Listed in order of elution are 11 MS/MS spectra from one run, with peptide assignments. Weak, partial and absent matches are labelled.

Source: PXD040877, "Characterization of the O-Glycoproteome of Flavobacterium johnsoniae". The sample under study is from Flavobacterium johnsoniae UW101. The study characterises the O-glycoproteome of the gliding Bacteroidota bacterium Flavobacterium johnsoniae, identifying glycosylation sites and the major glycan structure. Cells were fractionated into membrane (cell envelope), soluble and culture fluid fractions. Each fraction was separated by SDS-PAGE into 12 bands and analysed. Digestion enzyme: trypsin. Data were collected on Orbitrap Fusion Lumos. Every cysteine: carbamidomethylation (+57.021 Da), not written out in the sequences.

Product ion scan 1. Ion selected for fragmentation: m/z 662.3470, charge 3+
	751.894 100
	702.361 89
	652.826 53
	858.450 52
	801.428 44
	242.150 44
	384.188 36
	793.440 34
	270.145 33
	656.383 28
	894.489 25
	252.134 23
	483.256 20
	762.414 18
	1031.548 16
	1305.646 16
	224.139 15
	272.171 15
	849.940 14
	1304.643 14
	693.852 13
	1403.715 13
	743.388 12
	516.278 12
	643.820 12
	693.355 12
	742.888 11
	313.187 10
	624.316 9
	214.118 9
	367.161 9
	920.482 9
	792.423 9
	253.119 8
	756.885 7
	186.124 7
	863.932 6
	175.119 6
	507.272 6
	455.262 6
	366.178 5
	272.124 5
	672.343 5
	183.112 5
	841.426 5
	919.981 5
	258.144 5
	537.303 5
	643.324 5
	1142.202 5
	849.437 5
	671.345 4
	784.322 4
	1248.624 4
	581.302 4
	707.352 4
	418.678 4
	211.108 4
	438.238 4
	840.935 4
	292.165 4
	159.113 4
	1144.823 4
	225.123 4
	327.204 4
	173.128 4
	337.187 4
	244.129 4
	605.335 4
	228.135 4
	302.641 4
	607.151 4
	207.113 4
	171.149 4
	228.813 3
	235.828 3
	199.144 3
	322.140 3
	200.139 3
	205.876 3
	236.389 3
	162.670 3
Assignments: y1 +R 175.119, y2 +P 272.171, y6 656.383, y7 +H 793.440, y8 +T 894.489, y9 +H 1031.548, y9^2 516.278, y11^2 +SE 624.316, y12 +G 1304.643, y12^2 652.826, y13 +V 1403.715, y13^2 702.361, y14^2 +V 751.894, y15^2 +V 801.428, y16^2 +N 858.450, b2 +(ac)-NL 270.145, b3 +N 384.188, b4 +V 483.256, y9-H2O^2 507.272, y12-H2O^2 643.820, y13-H2O^2 693.355, y14-H2O^2 742.888, y14-NH3^2 743.388, y15-H2O^2 792.423, y16-H2O^2 849.437, y16-NH3^2 849.940, b2-H2O 252.134, b2-NH3 253.119, b3-H2O 366.178, b3-NH3 367.161, a2 242.150, a4 455.262, internal VV-CO 171.149, internal NV-CO 186.124, internal VV 199.144, internal LN-CO 200.139, internal NV 214.118, internal LN 228.135, internal VGS 244.129, internal NVV 313.187, internal LNV 327.204, y13-H2O^2 M+1 693.852, y12 M+1 1305.646
Putative IDs:
- (ac)-NLNVVVGSEHTHGAQKPR (tentative, 45%)

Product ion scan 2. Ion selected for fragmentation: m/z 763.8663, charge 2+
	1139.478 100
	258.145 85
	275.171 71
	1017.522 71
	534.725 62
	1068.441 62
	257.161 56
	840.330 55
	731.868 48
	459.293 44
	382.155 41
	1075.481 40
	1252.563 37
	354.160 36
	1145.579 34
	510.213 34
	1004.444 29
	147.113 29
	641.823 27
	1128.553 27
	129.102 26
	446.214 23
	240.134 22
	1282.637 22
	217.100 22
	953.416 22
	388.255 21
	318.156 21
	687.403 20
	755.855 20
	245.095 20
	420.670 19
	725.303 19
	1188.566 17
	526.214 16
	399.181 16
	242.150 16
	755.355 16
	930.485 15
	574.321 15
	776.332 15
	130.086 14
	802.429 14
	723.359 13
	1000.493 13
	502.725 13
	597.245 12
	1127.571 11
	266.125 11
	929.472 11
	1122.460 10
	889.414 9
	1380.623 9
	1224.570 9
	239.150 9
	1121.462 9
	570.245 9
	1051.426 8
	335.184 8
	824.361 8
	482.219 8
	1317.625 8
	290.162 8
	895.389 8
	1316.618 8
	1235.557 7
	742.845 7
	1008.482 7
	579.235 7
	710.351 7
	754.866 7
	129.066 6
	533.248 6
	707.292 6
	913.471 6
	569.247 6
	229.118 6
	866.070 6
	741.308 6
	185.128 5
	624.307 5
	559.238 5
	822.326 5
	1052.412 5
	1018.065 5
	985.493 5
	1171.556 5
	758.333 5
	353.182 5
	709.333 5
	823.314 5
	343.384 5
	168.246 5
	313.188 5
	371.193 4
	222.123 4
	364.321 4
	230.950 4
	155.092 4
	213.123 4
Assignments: y1 +K 147.113, y2 +Q 275.171, y3 +I 388.255, y4 +A 459.293, y5 +D 574.321, y6 +L 687.403, y7 +D 802.429, y8 +Q 930.485, y9 +S 1017.522, y10 +Q 1145.579, y11 +H 1282.637, y11^2 641.823, b2 +(ac)-MA 245.095, b3 +H 382.155, b4 +Q 510.213, b5 +S 597.245, b6 +Q 725.303, b7 +D 840.330, b7^2 420.670, b8 +L 953.416, b9 +D 1068.441, b9^2 534.725, b10 +A 1139.478, b10^2 570.245, b11 +I 1252.563, b12 +Q 1380.623, y1-H2O 129.102, y1-NH3 130.086, y2-H2O 257.161, y2-NH3 258.145, y8-NH3 913.471, y9-NH3 1000.493, y10-H2O 1127.571, y10-NH3 1128.553, b5-H2O 579.235, b6-H2O 707.292, b7-H2O 822.326, b9-NH3^2 526.214, b10-H2O 1121.462, b10-NH3 1122.460, a2 217.100, a3 354.160, a4 482.219, a5 569.247, a11 1224.570, parent-H2O^2 754.866, parent-NH3^2 755.355, internal AI 185.128, internal DL 229.118, internal IQ 242.150, internal HQ 266.125, internal AIQ 313.188, parent-NH3^2 M+1 755.855
Putative IDs:
- (ac)-MAHQSQDLDAIQK (fair, 80%)

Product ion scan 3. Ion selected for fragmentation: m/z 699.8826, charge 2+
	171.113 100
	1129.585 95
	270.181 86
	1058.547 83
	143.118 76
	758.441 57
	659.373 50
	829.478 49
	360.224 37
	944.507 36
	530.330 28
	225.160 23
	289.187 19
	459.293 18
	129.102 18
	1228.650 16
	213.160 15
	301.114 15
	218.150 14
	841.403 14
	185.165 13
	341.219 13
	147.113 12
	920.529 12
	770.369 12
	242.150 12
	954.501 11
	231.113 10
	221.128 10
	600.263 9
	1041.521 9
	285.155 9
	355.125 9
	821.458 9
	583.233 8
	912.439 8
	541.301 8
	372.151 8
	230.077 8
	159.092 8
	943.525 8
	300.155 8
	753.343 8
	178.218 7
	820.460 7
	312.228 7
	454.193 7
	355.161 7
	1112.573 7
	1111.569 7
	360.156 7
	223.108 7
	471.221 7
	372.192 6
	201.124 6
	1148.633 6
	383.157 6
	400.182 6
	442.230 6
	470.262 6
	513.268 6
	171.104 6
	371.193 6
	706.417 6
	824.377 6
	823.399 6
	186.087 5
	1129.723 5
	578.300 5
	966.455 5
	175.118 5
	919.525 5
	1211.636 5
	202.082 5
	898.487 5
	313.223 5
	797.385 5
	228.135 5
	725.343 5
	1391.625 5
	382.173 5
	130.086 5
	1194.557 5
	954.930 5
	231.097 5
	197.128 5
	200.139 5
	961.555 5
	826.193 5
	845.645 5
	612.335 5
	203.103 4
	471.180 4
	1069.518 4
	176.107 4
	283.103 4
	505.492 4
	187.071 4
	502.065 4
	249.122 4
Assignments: y1 +K 147.113, y2 +A 218.150, y3 +A 289.187, y4 +A 360.224, y5 +V 459.293, y6 +A 530.330, y7 +E 659.373, y8 +V 758.441, y9 +A 829.478, y10 +N(deam) 944.507, y11 +N 1058.547, y12 +A 1129.585, y13 +V 1228.650, b2 +GI 171.113, b3 +V 270.181, b4 +A 341.219, y1-H2O 129.102, y1-NH3 130.086, y2-H2O 200.139, y2-NH3 201.124, y11-NH3 1041.521, y12-H2O 1111.569, y13-NH3 1211.636, a2 143.118, a4 313.223, internal IV-CO 185.165, internal AN 186.087, internal N(deam)A 187.071, internal NN(deam)-CO 202.082, internal IV 213.160, internal NN(deam) 230.077, internal AVA 242.150, internal VAN 285.155, internal AVE 300.155, internal ANN(deam) 301.114, internal AVEA 371.193, internal ANN(deam)A 372.151, internal VANN(deam) 400.182, y12-H2O M+1 1112.573
Putative IDs:
- GIVANN(deam)AVEAVAAAK (good, 90%)
- GIVAN(deam)NAVEAVAAAK (speculative, 10%)

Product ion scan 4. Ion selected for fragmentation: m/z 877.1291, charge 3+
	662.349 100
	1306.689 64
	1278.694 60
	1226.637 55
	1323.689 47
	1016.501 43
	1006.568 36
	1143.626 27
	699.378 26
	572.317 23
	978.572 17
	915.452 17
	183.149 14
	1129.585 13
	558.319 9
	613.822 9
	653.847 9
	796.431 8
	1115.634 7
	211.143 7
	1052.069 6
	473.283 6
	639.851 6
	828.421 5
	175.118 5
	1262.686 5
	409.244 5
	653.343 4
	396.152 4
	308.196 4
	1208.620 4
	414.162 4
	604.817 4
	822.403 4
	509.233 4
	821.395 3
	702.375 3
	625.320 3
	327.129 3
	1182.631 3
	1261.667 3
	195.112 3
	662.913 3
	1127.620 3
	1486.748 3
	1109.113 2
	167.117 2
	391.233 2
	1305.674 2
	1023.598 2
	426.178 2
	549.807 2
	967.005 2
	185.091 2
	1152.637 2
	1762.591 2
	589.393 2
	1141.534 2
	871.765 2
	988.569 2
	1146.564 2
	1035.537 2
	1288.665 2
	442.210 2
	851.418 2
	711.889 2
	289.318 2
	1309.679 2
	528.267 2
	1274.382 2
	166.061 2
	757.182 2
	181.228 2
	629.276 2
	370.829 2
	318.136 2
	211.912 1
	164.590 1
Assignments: y1 +R 175.118, y4 +NAI 473.283, y6 +PE 699.378, y7 +E 828.421, y8 +S 915.452, y9 +T 1016.501, y10 +I 1129.585, y11 +P 1226.637, y11^2 613.822, y12 +P 1323.689, y12^2 662.349, y13 +Y 1486.748, y18^2 1052.069, b3 +(+26)-EGN 327.129, b4 +S 414.162, b7 +ILR 796.431, b9 +PI 1006.568, b10 +H 1143.626, b10^2 572.317, b11 +Y 1306.689, b11^2 653.847, b12^2 +P 702.375, y11-H2O 1208.620, y11-H2O^2 604.817, y12-H2O 1305.674, y12-H2O^2 653.343, b4-H2O 396.152, b5-H2O 509.233, a2 185.091, a9 978.572, a10 1115.634, a11 1278.694, internal PP-CO 167.117, internal PI-CO 183.149, internal PP 195.112, internal PI 211.143, internal PPI 308.196, internal PPIT 409.244, internal PITSE 528.267, internal PPITSE 625.320
Putative IDs:
- (+26)-EGNSILRPIHYPPITSEPENAIR (fair, 80%)

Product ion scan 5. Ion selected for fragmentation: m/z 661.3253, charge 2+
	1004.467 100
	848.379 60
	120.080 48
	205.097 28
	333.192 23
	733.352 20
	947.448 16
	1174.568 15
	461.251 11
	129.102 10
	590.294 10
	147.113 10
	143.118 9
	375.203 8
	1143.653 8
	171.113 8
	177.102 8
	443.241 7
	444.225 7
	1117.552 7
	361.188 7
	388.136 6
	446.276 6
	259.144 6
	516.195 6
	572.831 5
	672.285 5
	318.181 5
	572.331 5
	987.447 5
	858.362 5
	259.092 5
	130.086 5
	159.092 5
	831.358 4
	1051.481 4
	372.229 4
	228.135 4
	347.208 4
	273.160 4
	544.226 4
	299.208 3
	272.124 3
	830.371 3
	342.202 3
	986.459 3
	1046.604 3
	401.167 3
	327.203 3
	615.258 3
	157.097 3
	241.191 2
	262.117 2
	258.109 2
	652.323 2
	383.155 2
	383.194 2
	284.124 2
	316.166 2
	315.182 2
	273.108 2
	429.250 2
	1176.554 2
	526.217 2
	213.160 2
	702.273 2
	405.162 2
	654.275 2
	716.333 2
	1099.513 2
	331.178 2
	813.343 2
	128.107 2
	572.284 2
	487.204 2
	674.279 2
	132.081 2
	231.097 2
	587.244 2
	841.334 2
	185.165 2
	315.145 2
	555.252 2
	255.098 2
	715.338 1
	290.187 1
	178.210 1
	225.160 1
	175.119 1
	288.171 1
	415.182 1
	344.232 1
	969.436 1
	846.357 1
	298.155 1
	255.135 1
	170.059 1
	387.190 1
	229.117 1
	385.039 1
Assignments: y1 +K 147.113, y2 +W 333.192, y3 +Q 461.251, y4 +E 590.294, y5 +E(me) 733.352, y6 +D 848.379, y7 +V 947.448, y8 +G 1004.467, y9 +I 1117.552, y10 +G 1174.568, b2 +FG 205.097, b3 +I 318.181, b4 +G 375.203, y1-H2O 129.102, y1-NH3 130.086, y2-H2O 315.182, y2-NH3 316.166, y3-H2O 443.241, y3-NH3 444.225, y4-H2O 572.284, y5-H2O 715.338, y6-H2O 830.371, y6-NH3 831.358, y8-H2O 986.459, y8-NH3 987.447, a2 177.102, a3 290.187, a4 347.208, parent-H2O^2 652.323, internal GI-CO 143.118, internal GV 157.097, internal GI 171.113, internal GIG 228.135, internal DE(me)-CO 231.097, internal E(me)E-H2O 255.098, internal EQ 258.109, internal DE(me) 259.092, internal GVD 272.124, internal E(me)E 273.108, internal QW 315.145, internal GIGV 327.203, internal E(me)EQ-H2O 383.155, internal DE(me)E 388.136, internal E(me)EQ 401.167, internal GVDE(me) 415.182, internal VDE(me)E 487.204, internal DE(me)EQ 516.195, internal E(me)EQW 587.244, imm(F) 120.080, imm(W) 159.092
Putative IDs:
- FGIGVDE(me)EQWK (good, 90%)

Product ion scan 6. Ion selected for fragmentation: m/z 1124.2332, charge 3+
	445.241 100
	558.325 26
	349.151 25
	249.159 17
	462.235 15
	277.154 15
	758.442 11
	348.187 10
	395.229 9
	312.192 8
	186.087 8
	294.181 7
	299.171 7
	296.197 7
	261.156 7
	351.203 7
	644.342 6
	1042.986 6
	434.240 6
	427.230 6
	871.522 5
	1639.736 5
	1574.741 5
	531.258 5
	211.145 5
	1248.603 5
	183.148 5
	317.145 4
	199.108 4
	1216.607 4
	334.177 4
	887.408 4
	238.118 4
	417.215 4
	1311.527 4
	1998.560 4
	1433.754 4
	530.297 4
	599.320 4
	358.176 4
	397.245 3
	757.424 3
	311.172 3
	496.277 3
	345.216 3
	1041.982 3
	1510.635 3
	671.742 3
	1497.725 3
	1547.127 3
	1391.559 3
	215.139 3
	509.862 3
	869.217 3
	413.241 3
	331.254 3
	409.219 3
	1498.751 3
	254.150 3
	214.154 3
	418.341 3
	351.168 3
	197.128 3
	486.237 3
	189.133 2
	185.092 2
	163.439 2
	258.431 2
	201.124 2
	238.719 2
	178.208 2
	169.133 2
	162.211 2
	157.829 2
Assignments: y3 +GGK 261.156, y4 +S 348.187, y5 +P 445.241, y6 +I 558.325, y8 +TV 758.442, y9 +I 871.522, y20^2 1041.982, b2 +IY 277.154, b3 +G 334.177, b4 +Q 462.235, y5-H2O 427.230, y10-NH3^2 496.277, b6-H2O 644.342, b7-H2O 757.424, a2 249.159, a4 434.240, internal PV-CO 169.133, internal PL-CO 183.148, internal PS 185.092, internal GQ 186.087, internal PV 197.128, internal TP 199.108, internal LS 201.124, internal PL 211.145, internal IT 215.139, internal ITP-H2O 294.181, internal GQL 299.171, internal PVN 311.172, internal ITP 312.192, internal YGQ 349.151, internal VIPS 397.245, internal GHIT 409.219, internal TPLT 413.241
Putative IDs:
- IYGQLSITPLTTPVNCNGM(ox)NN(deam)GHITVIPSGGK (tentative, 40%)
- IYGQLSITPLTTPVNCN(deam)GM(ox)NNGHITVIPSGGK (speculative, 35%)
- IYGQLSITPLTTPVN(deam)CNGM(ox)NNGHITVIPSGGK (speculative, 5%)
- IYGQLSITPLTTPVNCNGM(ox)N(deam)NGHITVIPSGGK (speculative, 5%)

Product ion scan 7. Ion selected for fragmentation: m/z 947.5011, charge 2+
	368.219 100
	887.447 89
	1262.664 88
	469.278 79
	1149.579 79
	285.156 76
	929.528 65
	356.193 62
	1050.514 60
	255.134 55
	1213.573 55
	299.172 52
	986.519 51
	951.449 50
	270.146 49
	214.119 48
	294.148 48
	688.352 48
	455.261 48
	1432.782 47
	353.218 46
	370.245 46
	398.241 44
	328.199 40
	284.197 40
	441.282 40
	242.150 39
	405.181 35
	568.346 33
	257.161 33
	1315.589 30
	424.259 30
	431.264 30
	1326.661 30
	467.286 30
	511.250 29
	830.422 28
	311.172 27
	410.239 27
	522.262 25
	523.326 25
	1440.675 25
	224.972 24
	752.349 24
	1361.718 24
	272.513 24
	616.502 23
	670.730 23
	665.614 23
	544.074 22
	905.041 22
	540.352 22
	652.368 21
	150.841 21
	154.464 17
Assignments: y2 +M(ox)K 294.148, y4 +VE 522.262, y6 +SE(me) 752.349, y9 +GAA 951.449, y10 +V 1050.514, y11 +Y 1213.573, y12 +L 1326.661, b3 +LAG 242.150, b4 +G 299.172, b5 +V 398.241, b6 +A 469.278, b7 +V 568.346, y3-H2O 405.181, y6-CH4SO 688.352, y8-CH4SO 830.422, y9-CH4SO 887.447, y10-CH4SO 986.519, y11-CH4SO 1149.579, y12-CH4SO 1262.664, a5 370.245, a6 441.282, a7 540.352, internal GGV 214.119, internal AVL 284.197, internal AGGV 285.156
Putative IDs:
- LAGGVAVLYVGAASE(me)VEM(ox)K (good, 85%)

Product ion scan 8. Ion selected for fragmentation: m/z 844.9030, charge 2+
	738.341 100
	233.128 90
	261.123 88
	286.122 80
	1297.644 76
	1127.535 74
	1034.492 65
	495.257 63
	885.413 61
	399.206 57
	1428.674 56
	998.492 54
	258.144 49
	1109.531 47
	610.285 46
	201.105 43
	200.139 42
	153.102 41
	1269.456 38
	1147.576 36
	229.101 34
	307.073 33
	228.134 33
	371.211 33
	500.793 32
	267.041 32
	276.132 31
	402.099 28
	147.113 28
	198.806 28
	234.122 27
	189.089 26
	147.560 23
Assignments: y1 +K 147.113, y4 +GYQ 495.257, y5 +N(deam) 610.285, y7 +GA 738.341, y8 +F 885.413, y9 +L 998.492, y10 +E 1127.535, y12 +GL 1297.644, y13 +M 1428.674, b2 +YP 261.123, y2-NH3 258.144, y10-H2O 1109.531, a2 233.128, internal PM-CO 201.105, internal PM 229.101, internal FGA 276.132, internal PMG 286.122, internal PMGL 399.206
Putative IDs:
- YPMGLELFGAN(deam)GYQK (firm, 99%)

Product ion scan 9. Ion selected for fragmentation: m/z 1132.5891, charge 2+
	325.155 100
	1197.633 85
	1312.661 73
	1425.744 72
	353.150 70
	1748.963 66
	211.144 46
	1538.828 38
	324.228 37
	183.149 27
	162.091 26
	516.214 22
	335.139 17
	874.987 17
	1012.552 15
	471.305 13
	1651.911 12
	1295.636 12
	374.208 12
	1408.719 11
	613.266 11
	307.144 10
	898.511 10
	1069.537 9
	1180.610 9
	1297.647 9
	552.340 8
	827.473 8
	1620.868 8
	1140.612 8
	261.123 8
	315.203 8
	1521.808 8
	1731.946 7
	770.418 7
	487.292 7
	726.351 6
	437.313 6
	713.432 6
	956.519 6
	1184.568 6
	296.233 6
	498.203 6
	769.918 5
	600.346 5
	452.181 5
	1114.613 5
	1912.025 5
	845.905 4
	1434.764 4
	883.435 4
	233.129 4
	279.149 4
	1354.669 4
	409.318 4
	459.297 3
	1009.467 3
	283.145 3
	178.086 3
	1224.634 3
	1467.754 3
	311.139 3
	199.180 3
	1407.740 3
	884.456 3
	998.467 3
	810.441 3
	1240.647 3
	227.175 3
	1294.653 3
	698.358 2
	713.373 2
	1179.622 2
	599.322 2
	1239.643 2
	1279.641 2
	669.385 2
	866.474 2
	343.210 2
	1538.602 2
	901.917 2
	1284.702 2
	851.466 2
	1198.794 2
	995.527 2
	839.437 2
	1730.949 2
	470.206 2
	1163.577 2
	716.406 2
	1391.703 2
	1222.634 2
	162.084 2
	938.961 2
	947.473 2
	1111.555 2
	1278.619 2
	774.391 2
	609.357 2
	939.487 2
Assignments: y3 +PAK 315.203, y4 +R 471.305, y5 +E 600.346, y6 +I 713.432, y7 +N 827.473, y8 +A 898.511, y9 +N 1012.552, y10 +Q 1140.612, y11 +G 1197.633, y11^2 599.322, y12 +D 1312.661, y13 +I 1425.744, y13^2 713.373, y14 +I 1538.828, y14^2 769.918, y15 +I 1651.911, y16 +P 1748.963, y16^2 874.987, y17 +Y 1912.025, y17^2 956.519, b2 +(ac)-FY 353.150, b3 +Y 516.214, b4 +P 613.266, b5 +I 726.351, b6 +I 839.437, y7-NH3 810.441, y9-NH3 995.527, y11-H2O 1179.622, y11-NH3 1180.610, y12-H2O 1294.653, y12-NH3 1295.636, y13-H2O 1407.740, y13-NH3 1408.719, y14-NH3 1521.808, y16-H2O 1730.949, y16-NH3 1731.946, y16-NH3^2 866.474, b2-H2O 335.139, b3-H2O 498.203, a1 162.091, a2 325.155, a5 698.358, internal PI-CO 183.149, internal II-CO 199.180, internal PI 211.144, internal II 227.175, internal YP-CO 233.129, internal YP 261.123, internal PII 324.228, internal YPI 374.208, internal PIII 437.313, internal YPII 487.292, internal PIIID 552.340, internal PIIIDG 609.357, y14^2 M+1 770.418
Putative IDs:
- (ac)-FYYPIIIDGQNANIERPAK (good, 85%)

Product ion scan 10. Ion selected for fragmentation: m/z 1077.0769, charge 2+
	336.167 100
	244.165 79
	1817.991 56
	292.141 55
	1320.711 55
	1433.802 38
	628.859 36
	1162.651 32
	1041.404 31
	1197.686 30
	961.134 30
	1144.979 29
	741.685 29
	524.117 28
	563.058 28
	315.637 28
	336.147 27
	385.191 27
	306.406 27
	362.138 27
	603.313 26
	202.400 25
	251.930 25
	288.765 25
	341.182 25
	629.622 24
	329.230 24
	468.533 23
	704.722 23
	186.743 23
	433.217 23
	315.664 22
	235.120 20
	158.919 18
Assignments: y2 +PK 244.165, y11 1162.651, y13 +SA 1320.711, y14 +L 1433.802, y18 1817.991, b3 +(+26)-TAH 336.167, b4 +P 433.217, b12^2 603.313, y3-NH3 341.182, internal PMGV 385.191
Putative IDs:
- (+26)-TAHPMGVLSALTSALTAFNPK (speculative, 35%)

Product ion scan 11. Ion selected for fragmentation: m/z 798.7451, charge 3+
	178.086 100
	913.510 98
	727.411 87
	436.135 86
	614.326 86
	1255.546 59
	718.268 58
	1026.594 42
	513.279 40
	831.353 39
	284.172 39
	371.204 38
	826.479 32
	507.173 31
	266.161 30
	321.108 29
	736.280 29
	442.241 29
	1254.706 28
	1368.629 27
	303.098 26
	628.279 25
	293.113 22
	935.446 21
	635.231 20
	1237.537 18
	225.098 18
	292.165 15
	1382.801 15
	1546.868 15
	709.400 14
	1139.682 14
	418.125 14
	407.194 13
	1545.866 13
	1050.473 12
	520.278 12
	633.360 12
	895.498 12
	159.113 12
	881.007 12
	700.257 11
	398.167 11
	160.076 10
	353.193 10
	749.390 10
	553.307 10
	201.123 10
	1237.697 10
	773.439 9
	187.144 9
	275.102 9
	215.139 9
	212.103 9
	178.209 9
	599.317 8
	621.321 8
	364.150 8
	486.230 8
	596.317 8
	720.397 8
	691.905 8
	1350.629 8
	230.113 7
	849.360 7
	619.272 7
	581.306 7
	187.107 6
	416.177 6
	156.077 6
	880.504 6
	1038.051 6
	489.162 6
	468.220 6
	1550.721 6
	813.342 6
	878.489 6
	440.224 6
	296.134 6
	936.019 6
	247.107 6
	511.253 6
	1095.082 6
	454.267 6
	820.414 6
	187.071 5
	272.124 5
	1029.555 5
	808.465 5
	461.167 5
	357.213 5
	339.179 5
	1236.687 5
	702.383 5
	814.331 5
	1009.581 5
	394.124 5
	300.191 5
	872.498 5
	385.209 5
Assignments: y2 +HK 284.172, y3 +S 371.204, y4 +A 442.241, y5 +A 513.279, y6 +T 614.326, y7 +L 727.411, y8 +V 826.479, y9 +S 913.510, y10 +L 1026.594, y11 +L 1139.682, y12 +D 1254.706, y13 +K 1382.801, y13^2 691.905, y14 +Y 1545.866, y14^2 773.439, y16^2 +TI 880.504, y20^2 1095.082, b2 +(ac)-YD 321.108, b3 +D 436.135, b4 +A 507.173, b5 +Q 635.231, b6 +T 736.280, b7 +I 849.360, b10 +YKD 1255.546, b10^2 628.279, b11 +L 1368.629, y2-H2O 266.161, y3-H2O 353.193, y6-H2O 596.317, y7-H2O 709.400, y8-H2O 808.465, y9-H2O 895.498, y12-H2O 1236.687, y17-NH3^2 936.019, b2-H2O 303.098, b3-H2O 418.125, b4-H2O 489.162, b6-H2O 718.268, b7-H2O 831.353, b10-H2O 1237.537, b10-H2O^2 619.272, b11-H2O 1350.629, a1 178.086, a2 293.113, internal SV-CO 159.113, internal DA 187.071, internal SV 187.107, internal TI-CO 187.144, internal LS 201.123, internal QT-H2O 212.103, internal TI 215.139, internal SH 225.098, internal QT 230.113, internal YK 292.165, internal ASH 296.134, internal LSV 300.191, internal KDL 357.213, internal YKD 407.194, internal DAQT 416.177, internal IYKD 520.278, y16^2 M+1 881.007, y14 M+1 1546.868
Putative IDs:
- (ac)-YDDAQTIYKDLLSVLTAASHK (good, 85%)